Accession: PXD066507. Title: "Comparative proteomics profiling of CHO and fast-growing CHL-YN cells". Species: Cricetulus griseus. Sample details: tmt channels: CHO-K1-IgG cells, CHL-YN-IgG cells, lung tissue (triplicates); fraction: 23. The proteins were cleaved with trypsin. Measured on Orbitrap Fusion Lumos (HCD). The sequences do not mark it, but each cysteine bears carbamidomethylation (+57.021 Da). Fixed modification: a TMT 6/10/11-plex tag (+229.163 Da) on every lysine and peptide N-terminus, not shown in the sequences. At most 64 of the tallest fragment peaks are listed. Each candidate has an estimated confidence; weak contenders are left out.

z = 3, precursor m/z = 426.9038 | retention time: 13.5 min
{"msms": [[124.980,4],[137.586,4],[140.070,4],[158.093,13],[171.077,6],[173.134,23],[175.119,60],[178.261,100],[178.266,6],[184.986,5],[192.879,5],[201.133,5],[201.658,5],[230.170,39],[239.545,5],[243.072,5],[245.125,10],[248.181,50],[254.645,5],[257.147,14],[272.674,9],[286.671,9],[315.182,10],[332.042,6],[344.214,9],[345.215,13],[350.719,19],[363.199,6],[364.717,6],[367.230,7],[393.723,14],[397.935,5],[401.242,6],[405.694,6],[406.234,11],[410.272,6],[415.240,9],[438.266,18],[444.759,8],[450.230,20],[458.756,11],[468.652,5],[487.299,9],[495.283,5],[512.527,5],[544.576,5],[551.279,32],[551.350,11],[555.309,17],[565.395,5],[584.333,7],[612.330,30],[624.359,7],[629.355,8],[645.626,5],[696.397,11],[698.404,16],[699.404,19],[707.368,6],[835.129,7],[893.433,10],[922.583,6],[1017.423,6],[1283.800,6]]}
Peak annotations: {"175.119": "y1 +R", "363.199": "y3 +TS", "450.230": "y4 +S", "551.279": "y5 +T", "707.368": "y7 +GV", "893.433": "y9 +GE", "286.671": "b3 2+ +RGE", "629.355": "b4 +G", "315.182": "b4 2+", "364.717": "b5 2+ +V", "415.240": "b6 2+ +T", "458.756": "b7 2+ +S", "158.093": "y1-NH3", "245.125": "y2-NH3", "555.309": "b3-NH3", "612.330": "b4-NH3", "406.234": "b6-H2O 2+", "230.170": "intact tag"}
Likeliest peptide: RGEGVTSTSR - 99%
Theoretical neutral mass: 1277.6891 Da; Precursor error: +0.4 ppm; Explained intensity: 38%; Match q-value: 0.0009; Measured neutral mass: 1277.690 Da; Order not fixed by the main ion series: G2-E3, T8-S9